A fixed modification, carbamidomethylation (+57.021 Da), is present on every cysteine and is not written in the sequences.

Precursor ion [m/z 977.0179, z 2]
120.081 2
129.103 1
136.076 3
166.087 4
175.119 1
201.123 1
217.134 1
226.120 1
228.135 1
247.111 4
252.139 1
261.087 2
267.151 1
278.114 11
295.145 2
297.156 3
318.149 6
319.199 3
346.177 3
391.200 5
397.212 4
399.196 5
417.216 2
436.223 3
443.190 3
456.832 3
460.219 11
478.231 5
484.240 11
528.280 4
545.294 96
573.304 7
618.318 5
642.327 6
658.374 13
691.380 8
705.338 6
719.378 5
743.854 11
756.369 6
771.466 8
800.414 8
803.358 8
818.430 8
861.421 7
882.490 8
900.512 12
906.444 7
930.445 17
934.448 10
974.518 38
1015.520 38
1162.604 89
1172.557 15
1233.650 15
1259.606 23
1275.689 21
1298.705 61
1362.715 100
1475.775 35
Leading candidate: YNLSLSLFDEIIPEATK, confident
Modifications: none
Formula: C90H141N19O29
Backbone bonds with an ion: 12 of 16
Measured neutral mass: 1952.021 Da
Order not fixed by the main ion series: Y1-N2, P13-E14, A15-K17
Identified fragments:
F immonium 120.081
y1-H2O 129.103
Y immonium 136.076
internal LS 201.123
internal NL 228.135
b2-NH3 261.087
b2 278.114
y3 319.199
b3 391.200
b4-H2O 460.219
b4 478.231
y5 545.294
b5-H2O 573.304
y6 658.374
y7 771.466
y8-H2O 882.490
y8 900.512
y9 1015.520
y10 1162.604
y11 1275.689
y12 1362.715

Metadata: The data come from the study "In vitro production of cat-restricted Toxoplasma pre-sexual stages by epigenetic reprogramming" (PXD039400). Species listed for the study: Homo sapiens and Toxoplasma gondii RH. Conditions of this sample: strain: RH AP2XII-1 mAID / AP2XI-2 mAID; material: infected human foreskin fibroblast cells; genotype: AP2XII-1 and AP2XI-2 conditional double knockdown (auxin-inducible degron); treatment: indole-3-acetic acid (AP2 depletion); time: 48 h; medium: DMEM with 10% fetal bovine serum. Proteolysis was carried out with trypsin. Measurements were performed with Q Exactive HF as the instrument.